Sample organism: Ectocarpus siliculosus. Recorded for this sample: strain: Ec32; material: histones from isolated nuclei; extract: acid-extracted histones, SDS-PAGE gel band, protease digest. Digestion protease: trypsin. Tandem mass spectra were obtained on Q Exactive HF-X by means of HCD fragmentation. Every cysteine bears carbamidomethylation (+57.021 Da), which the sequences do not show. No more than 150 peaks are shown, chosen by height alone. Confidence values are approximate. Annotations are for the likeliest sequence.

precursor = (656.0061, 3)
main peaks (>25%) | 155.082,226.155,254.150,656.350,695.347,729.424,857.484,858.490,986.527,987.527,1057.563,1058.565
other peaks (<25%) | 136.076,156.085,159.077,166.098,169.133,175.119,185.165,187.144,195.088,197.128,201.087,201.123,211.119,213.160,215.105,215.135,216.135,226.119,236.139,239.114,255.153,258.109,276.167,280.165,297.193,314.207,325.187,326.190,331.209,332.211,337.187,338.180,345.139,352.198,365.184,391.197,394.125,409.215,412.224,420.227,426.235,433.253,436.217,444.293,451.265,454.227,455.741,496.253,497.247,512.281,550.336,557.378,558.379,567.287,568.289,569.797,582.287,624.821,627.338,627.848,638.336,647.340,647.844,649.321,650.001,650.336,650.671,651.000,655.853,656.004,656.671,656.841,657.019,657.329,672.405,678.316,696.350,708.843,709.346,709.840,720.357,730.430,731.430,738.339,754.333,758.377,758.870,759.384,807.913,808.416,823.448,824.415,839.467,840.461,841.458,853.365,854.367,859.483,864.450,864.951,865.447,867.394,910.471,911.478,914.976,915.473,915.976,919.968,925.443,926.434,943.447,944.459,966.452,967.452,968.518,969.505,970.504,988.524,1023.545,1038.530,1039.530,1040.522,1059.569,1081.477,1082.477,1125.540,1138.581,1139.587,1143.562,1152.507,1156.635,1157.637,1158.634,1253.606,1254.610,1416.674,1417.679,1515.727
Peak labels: y(1) = 175.119 | y(2) = 338.180 | y(3) = 409.215 | y(4) = 496.253 | y(5) = 567.287 | y(6) = 695.347 | y(7) = 823.448 | y(7)++ = 412.224 | y(8) = 910.471 | y(8)++ = 455.741 | y(9) = 1023.545 | y(9)++ = 512.281 | y(10) = 1138.581 | y(10)++ = 569.797 | y(11) = 1253.606 | y(12) = 1416.674 | y(12)++ = 708.843 | y(13) = 1515.727 | y(13)++ = 758.377 | y(14)++ = 807.913 | y(15)++ = 864.450 | y(16)++ = 914.976 | b(2) = 239.114 | b(3) = 352.198 | b(4) = 451.265 | b(5) = 550.336 | b(8) = 943.447 | b(10) = 1143.562 | y(6)-NH3 = 678.316 | b(4)-H2O = 433.253 | b(8)-H2O = 925.443 | b(9)-H2O = 1038.530 | b(10)-H2O = 1125.540 | b(11)-H2O++ = 627.338 | a(2) = 211.119 | precursor-H2O+++ = 650.001 | precursor+++ = 656.004 | internal-TLV = 314.207 | internal-YDD = 394.125 | immonium Y = 136.076 | y(5) 13C = 568.289 | precursor-H2O+++ 13C = 650.336 | precursor-H2O+++ 13C2 = 650.671 | precursor-H2O+++ 13C3 = 651.000 | y(6) 13C = 696.350 | y(12)++ 13C = 709.346 | y(14)++ 13C = 808.416 | y(15)++ 13C = 864.951 | y(15)++ 13C2 = 865.447 | y(8) 13C = 911.478 | y(16)++ 13C = 915.473 | y(16)++ 13C2 = 915.976 | b(8) 13C = 944.459 | y(10) 13C = 1139.587 | y(11) 13C = 1254.610 | y(12) 13C = 1417.679
Suggested sequence: HTLVVYDDLSKQASAYR (confidence 99%)
Calculated monoisotopic mass: 1964.9956 Da | Cleavages seen: 16 of 16 | From protein: ATP synthase subunit alpha, chloroplastic (atpA, D1J797)
Another precursor seems to contribute: GPVAEQGDLIGVR [z=2] - b(2) = 155.082 | b(3) = 254.150 | b(4) = 325.187 | y(3) = 331.209 | y(4) = 444.293 | b(5) = 454.227 | y(5) = 557.378 | b(6) = 582.287 | y(6) = 672.405 | y(7) = 729.424 | b(8) = 754.333 | y(8) = 857.484 | y(9) = 986.527 | y(10) = 1057.563 | y(11) = 1156.635